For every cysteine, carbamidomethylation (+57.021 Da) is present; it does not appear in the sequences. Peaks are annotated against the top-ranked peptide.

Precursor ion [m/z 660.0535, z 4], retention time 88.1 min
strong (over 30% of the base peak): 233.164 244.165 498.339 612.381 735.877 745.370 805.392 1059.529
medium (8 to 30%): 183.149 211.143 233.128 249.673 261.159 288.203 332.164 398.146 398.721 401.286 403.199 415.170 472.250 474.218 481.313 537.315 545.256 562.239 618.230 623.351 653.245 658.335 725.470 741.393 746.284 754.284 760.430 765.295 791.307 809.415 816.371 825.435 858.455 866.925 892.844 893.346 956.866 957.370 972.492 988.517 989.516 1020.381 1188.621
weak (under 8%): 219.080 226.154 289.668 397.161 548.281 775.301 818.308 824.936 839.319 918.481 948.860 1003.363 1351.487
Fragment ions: 249.673 is y4++ | 288.203 is y2 | 397.161 is b3-H2O | 398.146 is b3-NH3 | 401.286 is y3 | 415.170 is b3 | 481.313 is y4-NH3 | 498.339 is y4 | 562.239 is b4 | 612.381 is y5 | 725.470 is y6 | 735.877 is y12++ | 791.307 is b6 | 809.415 is y13++ | 866.925 is y14++ | 892.844 is b15++ | 893.346 is b15++ isotope | 956.866 is b16++ | 1020.381 is b9
Ranking:
1) YNHFNDGGDFGCREDQINPLLR 99%
PTMs: only the fixed ones
Precursor error: +0.9 ppm
Share of listed intensity explained: 39%
Bonds covered: 12 of 21
Precursor neutral mass: 2636.185 Da

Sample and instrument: The sample is from Mytilus edulis. Experimental condition: material: digestive gland mitochondria; extract: phosphoprotein enrichment; treatment: hypoxia-reoxygenation (10 min anoxia, 15 min reoxygenation). The protein sample was treated with trypsin for digestion. The experiment used Q Exactive as its mass spectrometer.